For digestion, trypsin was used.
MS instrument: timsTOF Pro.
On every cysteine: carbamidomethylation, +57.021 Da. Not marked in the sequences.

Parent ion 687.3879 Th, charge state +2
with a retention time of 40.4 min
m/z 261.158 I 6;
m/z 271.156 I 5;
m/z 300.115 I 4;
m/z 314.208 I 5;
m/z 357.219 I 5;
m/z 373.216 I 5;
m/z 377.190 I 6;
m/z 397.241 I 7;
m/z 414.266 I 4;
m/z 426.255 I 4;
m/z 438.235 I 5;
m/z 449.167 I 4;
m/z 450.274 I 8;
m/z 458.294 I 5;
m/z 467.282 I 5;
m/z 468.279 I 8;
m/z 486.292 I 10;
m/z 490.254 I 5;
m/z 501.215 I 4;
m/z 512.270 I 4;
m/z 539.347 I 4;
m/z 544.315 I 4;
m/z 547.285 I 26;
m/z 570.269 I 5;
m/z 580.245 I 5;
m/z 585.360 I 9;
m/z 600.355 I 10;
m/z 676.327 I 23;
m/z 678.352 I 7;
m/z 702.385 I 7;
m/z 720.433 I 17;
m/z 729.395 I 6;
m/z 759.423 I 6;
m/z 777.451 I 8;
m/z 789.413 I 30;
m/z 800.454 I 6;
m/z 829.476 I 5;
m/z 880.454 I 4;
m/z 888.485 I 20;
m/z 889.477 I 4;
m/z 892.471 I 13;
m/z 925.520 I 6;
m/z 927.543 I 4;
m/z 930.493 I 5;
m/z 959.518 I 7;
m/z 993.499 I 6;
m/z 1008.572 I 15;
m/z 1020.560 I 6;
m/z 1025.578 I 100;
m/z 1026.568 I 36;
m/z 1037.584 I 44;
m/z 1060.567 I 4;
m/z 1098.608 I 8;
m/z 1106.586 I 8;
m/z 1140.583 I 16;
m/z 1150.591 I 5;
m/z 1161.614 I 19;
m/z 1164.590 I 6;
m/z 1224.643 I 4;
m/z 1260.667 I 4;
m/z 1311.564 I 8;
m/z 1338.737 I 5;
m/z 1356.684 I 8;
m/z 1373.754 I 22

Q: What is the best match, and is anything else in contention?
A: LVTTAVIEGLSDR
Est. probability: 99%
Other contenders: none

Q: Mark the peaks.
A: 547.285 y5, 676.327 y6 +E, 789.413 y7 +I, 888.485 y8 +V, 959.518 y9 +A, 1060.567 y10 +T, 1161.614 y11 +T, 314.208 b3 +LVT, 486.292 b5 +TA, 585.360 b6 +V, 397.241 b4-H2O, 468.279 b5-H2O

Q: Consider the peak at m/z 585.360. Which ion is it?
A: What appears at m/z 585.360 is b6, namely the first 6 residues (LVTTAV), charge 1+.

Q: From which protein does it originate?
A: Small ribosomal subunit protein uS2 (rpsB, A5FJG9), residues 217 to 229.

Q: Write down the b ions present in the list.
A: b3, b5 and b6.